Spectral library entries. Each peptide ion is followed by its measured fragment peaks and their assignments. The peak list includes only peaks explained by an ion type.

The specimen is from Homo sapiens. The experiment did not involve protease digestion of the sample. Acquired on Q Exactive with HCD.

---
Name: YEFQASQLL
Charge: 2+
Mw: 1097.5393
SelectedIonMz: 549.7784
mz: [84.0451, 86.0971, 101.0714, 102.0554, 120.0811, 132.1021, 136.0758, 198.0881, 216.0983, 245.1862, 249.1237, 265.1190, 269.1242, 276.1343, 277.1185, 287.1343, 293.1133, 329.1831, 347.1708, 387.1669, 400.2210, 405.1774, 440.1817, 476.2140, 568.2397, 639.2770, 708.2927, 726.3066, 836.3557, 854.3611]
intensity: [77, 999, 108, 34, 591, 414, 88, 27, 52, 124, 80, 61, 24, 72, 102, 31, 101, 17, 32, 25, 18, 21, 38, 27, 53, 75, 46, 30, 46, 41]
label: ["imm(E-H2O)", "imm(L/I)", "imm(Q)", "imm(E)", "imm(F)", "y1", "imm(Y)", "internal-SQ-H2O", "internal-SQ", "y2", "internal-EF-CO", "a2", "internal-QAS-H2O", "internal-FQ", "internal-EF", "internal-QAS", "b2", "internal-SQL", "internal-FQA", "internal-EFQ-H2O", "internal-ASQL", "internal-EFQ", "b3", "internal-EFQA", "b4", "b5", "b6-H2O", "b6", "b7-H2O", "b7"]
ID confidence: high, 99%